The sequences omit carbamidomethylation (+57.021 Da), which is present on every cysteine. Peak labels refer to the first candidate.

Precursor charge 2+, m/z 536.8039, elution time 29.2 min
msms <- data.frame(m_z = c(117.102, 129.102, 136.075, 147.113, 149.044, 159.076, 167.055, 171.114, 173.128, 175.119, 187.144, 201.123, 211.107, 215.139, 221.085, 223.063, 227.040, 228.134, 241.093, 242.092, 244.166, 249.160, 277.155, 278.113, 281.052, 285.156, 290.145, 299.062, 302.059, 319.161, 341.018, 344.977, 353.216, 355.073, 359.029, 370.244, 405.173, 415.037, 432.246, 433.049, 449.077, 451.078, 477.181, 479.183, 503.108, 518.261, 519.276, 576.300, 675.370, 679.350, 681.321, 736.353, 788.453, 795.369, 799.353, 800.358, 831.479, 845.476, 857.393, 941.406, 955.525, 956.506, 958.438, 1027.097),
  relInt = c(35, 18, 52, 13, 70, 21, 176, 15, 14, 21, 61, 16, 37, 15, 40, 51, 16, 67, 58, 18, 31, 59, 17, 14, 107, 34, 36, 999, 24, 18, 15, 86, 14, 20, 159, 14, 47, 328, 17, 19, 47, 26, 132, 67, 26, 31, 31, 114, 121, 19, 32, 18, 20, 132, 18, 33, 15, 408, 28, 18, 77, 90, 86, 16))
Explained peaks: y1+ +K 147.113; y3+ +GD 319.161; y4+ +L 432.246; y5+ +S 519.276; y6+ +G 576.300; y7+ +V 675.370; y8+ +I 788.453; y9+ +G 845.476; b2+ +VQ 228.134; b3+ +G 285.156; y1-H2O+ 129.102; y10-H2O+ 955.525; y10-NH3+ 956.506; b2-NH3+ 211.107
What it could be:
* VQGIVGSLGDK (near certain)
PTMs: none; Monoisotopic mass: 1071.5924 Da; Mass error: +0.8 ppm; Intensity explained: 24%; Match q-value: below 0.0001; Measured neutral mass: 1071.593 Da; Residues the ladder does not order: V1-Q2, G9-D10

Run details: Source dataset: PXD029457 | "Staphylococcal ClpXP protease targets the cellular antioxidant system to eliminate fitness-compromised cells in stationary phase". In terms of species, the sample is from Staphylococcus aureus. Digestion of the proteins employed trypsin. Spectrometer: Orbitrap Fusion Lumos.